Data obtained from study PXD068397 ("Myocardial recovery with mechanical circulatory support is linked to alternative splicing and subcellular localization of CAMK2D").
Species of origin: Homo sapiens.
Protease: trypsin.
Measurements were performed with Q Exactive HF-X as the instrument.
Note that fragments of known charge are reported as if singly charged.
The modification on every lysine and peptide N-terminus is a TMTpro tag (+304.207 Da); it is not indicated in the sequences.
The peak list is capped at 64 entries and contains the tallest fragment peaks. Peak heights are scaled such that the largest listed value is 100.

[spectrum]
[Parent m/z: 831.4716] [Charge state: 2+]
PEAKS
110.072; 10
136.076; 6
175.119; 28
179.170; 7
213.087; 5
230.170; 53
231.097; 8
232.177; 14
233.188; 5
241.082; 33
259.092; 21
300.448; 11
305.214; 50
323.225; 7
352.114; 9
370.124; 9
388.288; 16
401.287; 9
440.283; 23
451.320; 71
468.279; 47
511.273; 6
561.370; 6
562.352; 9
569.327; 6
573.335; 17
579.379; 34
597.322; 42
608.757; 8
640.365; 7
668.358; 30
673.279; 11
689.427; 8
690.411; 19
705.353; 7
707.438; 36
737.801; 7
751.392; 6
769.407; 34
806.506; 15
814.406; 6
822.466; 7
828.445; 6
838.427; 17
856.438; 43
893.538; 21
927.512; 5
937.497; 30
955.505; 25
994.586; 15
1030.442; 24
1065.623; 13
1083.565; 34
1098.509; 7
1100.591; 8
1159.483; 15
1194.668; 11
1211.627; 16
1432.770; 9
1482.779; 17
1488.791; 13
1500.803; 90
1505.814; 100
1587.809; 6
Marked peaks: y(1) at 451.320, y(2) at 579.379, y(3) at 707.438, y(4) at 806.506, y(5) at 893.538, y(6) at 994.586, y(7) at 1065.623, y(8) at 1194.668, b(1) at 468.279, b(2) at 597.322, b(3) at 668.358, b(4) at 769.407, b(5) at 856.438, b(6) at 955.505, b(7) at 1083.565, b(8) at 1211.627, y(2)-H2O at 561.370, y(2)-NH3 at 562.352, y(3)-H2O at 689.427, y(3)-NH3 at 690.411, b(4)-H2O at 751.392, b(5)-H2O at 838.427, b(6)-H2O at 937.497, a(1) at 440.283, a(2) at 569.327, a(3) at 640.365, a(5) at 828.445, a(6) at 927.512, prec-H2O^2+ at 822.466, imm. Y at 136.076, cleaved tag at 305.214
Possible sequences:
1) YEATSVQQK (99%)
Formula: C61[13C]14H122N14[15N]4O23; Calculated mass: 1660.9281 Da; Mass error: +0.3 ppm; Share of listed intensity explained: 54%; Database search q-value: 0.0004; From protein: Torsin-1A-interacting protein 1 (TOR1AIP1, Q5JTV8); Taxon: Homo sapiens; Stretches of unproven order: none